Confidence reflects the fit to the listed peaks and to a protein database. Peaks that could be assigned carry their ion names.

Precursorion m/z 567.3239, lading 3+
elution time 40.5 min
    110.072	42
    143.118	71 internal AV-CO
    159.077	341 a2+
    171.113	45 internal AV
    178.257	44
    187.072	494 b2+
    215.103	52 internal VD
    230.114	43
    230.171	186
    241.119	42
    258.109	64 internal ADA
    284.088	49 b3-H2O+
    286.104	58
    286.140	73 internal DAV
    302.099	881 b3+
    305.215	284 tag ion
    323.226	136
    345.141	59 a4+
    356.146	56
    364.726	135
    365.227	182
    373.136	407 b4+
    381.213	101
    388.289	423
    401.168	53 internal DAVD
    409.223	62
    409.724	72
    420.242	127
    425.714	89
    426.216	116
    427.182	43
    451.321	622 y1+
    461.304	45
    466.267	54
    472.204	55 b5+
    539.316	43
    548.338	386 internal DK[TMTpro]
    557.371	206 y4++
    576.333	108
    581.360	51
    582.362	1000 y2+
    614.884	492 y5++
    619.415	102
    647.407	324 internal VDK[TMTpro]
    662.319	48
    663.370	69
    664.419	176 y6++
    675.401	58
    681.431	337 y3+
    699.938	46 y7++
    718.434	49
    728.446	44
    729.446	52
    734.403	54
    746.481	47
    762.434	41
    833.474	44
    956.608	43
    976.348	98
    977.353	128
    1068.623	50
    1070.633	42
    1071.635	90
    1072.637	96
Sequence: DADAVDK[TMTpro]VMK[TMTpro]
Certainty: secure, 99%
Next best: none found
Modifications: a TMTpro tag on K7 and a TMTpro tag on K10; Molecular formula: C61[13C]14H128N14[15N]4O23S; Error: +1.6 ppm; Intensity explained: 66%; Cleavages seen: 8 of 9; Stretches of unproven order: D1-A2

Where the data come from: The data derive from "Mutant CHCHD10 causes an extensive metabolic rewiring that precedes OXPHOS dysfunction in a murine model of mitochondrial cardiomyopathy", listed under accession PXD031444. Source species: Mus musculus. Conditions of this sample: material: heart. Proteins were digested with trypsin. Setup: Orbitrap Fusion Lumos, HCD.